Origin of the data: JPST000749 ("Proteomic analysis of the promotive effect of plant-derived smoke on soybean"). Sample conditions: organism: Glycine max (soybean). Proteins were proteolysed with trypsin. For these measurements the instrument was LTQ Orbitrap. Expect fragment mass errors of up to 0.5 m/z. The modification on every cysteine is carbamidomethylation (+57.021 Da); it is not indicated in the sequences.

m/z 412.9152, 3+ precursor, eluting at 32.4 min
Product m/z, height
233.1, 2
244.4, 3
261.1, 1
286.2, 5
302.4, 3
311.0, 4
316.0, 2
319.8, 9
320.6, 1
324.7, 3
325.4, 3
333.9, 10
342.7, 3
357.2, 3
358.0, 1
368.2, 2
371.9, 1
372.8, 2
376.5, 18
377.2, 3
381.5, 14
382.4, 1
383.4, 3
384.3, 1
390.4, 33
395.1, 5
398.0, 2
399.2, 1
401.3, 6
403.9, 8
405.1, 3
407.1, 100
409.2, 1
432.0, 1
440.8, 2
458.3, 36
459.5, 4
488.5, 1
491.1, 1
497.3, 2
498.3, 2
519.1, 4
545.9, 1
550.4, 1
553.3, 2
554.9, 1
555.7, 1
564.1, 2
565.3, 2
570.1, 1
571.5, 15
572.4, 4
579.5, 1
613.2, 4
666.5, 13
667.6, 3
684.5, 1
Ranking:
1) SIHSQILTLPK, probability 99%
PTMs: none
Precursor error: -0.0 ppm
Cleavages seen: 5 of 10
Precursor neutral mass: 1235.724 Da
Order taken from the database: S1-I2, H3-I6, P10-K11
Labelled peaks: 244.4 -> y2 | 286.2 -> y5++ | 333.9 -> b6++ or y6-H2O++ | 357.2 -> y3 | 381.5 -> b7-H2O++ | 390.4 -> b7++ | 440.8 -> b8++ | 458.3 -> y4 | 519.1 -> y9++ | 571.5 -> y5 | 572.4 -> y5 iso1 | 666.5 -> b6 | 667.6 -> b6 iso1